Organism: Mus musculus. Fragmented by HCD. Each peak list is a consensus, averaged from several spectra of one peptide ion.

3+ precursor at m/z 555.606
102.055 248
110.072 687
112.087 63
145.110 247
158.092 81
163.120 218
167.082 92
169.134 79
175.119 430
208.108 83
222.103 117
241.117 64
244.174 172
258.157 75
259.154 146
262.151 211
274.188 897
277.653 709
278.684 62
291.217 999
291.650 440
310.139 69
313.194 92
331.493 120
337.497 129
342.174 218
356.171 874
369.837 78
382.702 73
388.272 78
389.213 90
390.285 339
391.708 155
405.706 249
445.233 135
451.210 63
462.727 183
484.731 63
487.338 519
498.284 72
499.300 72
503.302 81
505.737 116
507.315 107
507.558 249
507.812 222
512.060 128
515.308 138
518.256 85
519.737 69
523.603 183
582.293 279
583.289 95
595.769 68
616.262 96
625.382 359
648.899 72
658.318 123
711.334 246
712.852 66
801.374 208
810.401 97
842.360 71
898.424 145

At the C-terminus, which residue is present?
K, that is, lysine.

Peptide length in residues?
Number of residues: 11.

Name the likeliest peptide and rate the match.
- [iTRAQ4plex]-NWHEVNSS[Phospho]PVK[iTRAQ4plex] | 0.95
- [iTRAQ4plex]-NWHEVNS[Phospho]SPVK[iTRAQ4plex] | 0.05
Positional isomers that this scan does not fully resolve.

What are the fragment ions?
102.055: Imm-E, 110.072: Imm-H, 145.110: tag ion, 244.174: y3++, 259.154: b1+, 274.188: y1-NH3+, 278.684: y4-H3PO4++, 291.217: y1+, 291.650: b3++, 356.171: b4++, 390.285: y2+, 405.706: b5++, 445.233: b2+, 462.727: b6++, 487.338: y3+, 582.293: b3+, 583.289: b3+ isotope, 711.334: b4+, 810.401: b5+

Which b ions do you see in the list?
b1, b2, b3, b4, b5 and b6.

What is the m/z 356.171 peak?
m/z 356.171 is identified as b4++, representing the first 4 residues (NWHE), charge 2+.

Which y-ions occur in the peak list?
y1, y2 and y3.